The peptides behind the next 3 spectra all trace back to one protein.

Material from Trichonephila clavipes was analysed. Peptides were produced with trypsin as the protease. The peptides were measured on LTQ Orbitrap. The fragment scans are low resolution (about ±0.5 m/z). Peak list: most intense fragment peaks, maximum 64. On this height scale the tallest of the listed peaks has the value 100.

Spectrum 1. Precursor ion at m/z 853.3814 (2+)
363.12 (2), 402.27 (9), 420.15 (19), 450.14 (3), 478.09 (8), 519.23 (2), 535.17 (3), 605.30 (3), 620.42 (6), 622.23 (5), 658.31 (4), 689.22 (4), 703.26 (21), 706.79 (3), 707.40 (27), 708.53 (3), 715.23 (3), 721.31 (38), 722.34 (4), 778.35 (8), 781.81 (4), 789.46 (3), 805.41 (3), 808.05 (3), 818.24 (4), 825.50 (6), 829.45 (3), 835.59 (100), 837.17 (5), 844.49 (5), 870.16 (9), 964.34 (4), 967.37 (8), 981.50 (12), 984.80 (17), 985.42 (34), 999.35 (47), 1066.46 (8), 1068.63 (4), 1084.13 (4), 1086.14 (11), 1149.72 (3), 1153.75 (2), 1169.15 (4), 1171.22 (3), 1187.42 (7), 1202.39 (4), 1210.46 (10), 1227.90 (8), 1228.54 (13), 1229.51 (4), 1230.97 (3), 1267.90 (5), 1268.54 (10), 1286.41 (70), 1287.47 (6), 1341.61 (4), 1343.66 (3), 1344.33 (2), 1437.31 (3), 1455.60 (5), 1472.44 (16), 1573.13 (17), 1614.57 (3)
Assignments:
ion	m/z
y3	363.12
y4	420.15
y5	519.23
y7	707.40
y8	870.16
y9	985.42
y12	1228.54
y13	1341.61
b4	478.09
b5	535.17
b6	622.23
b7	721.31
b9	999.35
b10	1086.14
b11	1187.42
b12	1286.41
b13	1343.66
b14	1472.44
y4-H2O	402.27
y7-H2O	689.22
y9-H2O	967.37
y10-H2O	1066.46
y12-H2O	1210.46
b6-NH3	605.30
b7-H2O	703.26
b8-H2O	818.24
b9-H2O	981.50
b12-H2O	1268.54
a4	450.14
prec-H2O 2+	844.49
y7 isotope	708.53
b7 isotope	722.34
y12 isotope	1229.51
b12 isotope	1287.47
Leading candidate: YSNIGSVDYSTVGETN - 0.99

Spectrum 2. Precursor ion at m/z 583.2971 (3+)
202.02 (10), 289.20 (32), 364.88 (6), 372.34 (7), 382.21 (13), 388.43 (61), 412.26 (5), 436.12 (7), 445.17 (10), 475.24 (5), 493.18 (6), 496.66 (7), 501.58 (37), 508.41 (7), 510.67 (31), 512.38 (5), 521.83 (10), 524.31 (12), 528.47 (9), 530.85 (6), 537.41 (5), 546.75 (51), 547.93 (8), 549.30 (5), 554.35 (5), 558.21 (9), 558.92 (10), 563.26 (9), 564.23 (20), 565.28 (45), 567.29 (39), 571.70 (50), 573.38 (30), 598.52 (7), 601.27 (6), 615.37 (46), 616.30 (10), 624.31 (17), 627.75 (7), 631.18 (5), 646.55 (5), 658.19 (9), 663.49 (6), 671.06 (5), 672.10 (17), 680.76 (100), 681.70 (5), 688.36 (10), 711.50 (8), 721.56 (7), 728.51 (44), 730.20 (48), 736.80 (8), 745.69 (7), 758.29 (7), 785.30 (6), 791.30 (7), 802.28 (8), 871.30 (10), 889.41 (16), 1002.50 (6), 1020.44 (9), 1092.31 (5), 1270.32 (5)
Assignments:
ion	m/z
y2	289.20
y3	388.43
y4	501.58
y5	615.37
y6	728.51
y6 2+	364.88
y9 2+	530.85
b4	372.34
b8	688.36
b10	889.41
b10 2+	445.17
b11	1020.44
b11 2+	510.67
b12 2+	567.29
b13 2+	624.31
b14 2+	680.76
b15 2+	730.20
y6-NH3	711.50
y9-H2O 2+	521.83
b11-H2O	1002.50
b14-H2O 2+	672.10
b15-H2O 2+	721.56
b12-H2O 2+ or y10-NH3 2+	558.21
b9 or y15 2+	802.28
y5 isotope	616.30
Leading candidate: SGLNSSAANSMLNLVNR - 0.99

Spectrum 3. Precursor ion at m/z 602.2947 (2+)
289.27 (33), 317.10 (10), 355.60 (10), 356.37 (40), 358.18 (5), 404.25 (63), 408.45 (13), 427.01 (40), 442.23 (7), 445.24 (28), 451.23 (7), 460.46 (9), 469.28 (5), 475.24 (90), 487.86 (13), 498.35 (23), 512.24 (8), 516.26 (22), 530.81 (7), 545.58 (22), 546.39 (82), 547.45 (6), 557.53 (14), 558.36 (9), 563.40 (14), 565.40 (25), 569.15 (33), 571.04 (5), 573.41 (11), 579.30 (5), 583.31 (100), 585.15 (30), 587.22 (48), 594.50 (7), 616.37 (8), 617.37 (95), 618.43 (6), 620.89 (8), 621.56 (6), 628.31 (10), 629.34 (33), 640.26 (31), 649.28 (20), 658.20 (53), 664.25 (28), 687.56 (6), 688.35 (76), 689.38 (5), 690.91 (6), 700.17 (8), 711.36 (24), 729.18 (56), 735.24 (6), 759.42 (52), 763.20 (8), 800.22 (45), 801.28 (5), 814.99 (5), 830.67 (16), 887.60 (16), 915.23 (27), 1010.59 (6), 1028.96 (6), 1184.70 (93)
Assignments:
ion	m/z
y3	289.27
y4	404.25
y5	475.24
y6	546.39
y7	617.37
y8	688.35
y9	759.42
y10	830.67
y11 2+	451.23
b6	445.24
b7	516.26
b8	587.22
b9	658.20
b10	729.18
b11	800.22
b12	915.23
y11-H2O 2+	442.23
b7-H2O	498.35
b9-H2O	640.26
b10-H2O	711.36
y6 isotope	547.45
y7 isotope	618.43
y8 isotope	689.38
b11 isotope	801.28
Leading candidate: SGASAAAAAAADGGR - 0.90

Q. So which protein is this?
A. Major ampullate spidroin 3B variant 3 (MaSp3B3, A0A8X6WIM3).